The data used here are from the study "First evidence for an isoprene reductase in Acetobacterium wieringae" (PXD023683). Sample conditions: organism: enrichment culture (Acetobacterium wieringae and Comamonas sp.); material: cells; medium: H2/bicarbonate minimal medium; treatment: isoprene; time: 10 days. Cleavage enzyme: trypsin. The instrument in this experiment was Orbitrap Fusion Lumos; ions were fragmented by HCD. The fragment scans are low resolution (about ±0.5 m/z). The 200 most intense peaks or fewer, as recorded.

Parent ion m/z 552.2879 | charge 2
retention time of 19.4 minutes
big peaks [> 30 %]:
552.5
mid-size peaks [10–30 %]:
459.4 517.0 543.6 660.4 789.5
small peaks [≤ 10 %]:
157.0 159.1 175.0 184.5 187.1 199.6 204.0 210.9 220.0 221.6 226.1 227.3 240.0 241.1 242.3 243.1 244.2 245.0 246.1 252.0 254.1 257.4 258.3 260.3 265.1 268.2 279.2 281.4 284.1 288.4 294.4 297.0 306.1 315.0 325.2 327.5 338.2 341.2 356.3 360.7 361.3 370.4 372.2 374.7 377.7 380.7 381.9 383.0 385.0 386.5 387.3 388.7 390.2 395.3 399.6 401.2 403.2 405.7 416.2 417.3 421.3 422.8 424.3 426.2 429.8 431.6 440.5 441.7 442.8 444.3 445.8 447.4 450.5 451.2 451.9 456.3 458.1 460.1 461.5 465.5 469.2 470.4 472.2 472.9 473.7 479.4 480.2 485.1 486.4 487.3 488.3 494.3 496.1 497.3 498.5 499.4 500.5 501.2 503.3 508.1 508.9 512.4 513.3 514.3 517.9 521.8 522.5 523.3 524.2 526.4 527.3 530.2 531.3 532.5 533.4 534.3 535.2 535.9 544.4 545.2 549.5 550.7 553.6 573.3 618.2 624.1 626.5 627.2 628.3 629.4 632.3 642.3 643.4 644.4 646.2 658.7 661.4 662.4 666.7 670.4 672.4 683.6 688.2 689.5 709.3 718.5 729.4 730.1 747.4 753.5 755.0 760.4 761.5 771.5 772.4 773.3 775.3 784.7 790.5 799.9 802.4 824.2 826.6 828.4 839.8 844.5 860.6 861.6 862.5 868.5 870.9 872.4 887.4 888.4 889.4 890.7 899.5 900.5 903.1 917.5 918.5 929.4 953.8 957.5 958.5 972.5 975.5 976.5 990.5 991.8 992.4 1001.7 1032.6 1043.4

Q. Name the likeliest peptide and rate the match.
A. ADKEEDRIK - very strong

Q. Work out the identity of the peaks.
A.
  260.3 y2
  416.2 y3
  531.3 y4
  660.4 y5
  789.5 y6
  917.5 y7
  459.4 y7²⁺
  517.0 y8²⁺
  187.1 b2
  444.3 b4
  573.3 b5
  688.2 b6
  844.5 b7
  422.8 b7²⁺
  957.5 b8
  513.3 y4-H2O
  643.4 y5-NH3
  771.5 y6-H2O
  900.5 y7-NH3
  450.5 y7-H2O²⁺
  426.2 b4-H2O
  670.4 b6-H2O
  543.6 precursor-H2O²⁺
  417.3 y3 isotope
  644.4 y5-NH3 isotope
  661.4 y5 isotope
  772.4 y6-H2O isotope
  790.5 y6 isotope
  918.5 y7 isotope

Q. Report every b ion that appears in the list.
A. b2, b4, b5, b6, b7 and b8.

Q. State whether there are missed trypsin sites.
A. 2 (after K3 and R7).

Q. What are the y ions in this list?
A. y2, y3, y4, y5, y6, y7 and y8.

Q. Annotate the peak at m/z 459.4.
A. m/z: 459.4 | Ion: y7²⁺ | Description: the last 7 residues (KEEDRIK), charge 2+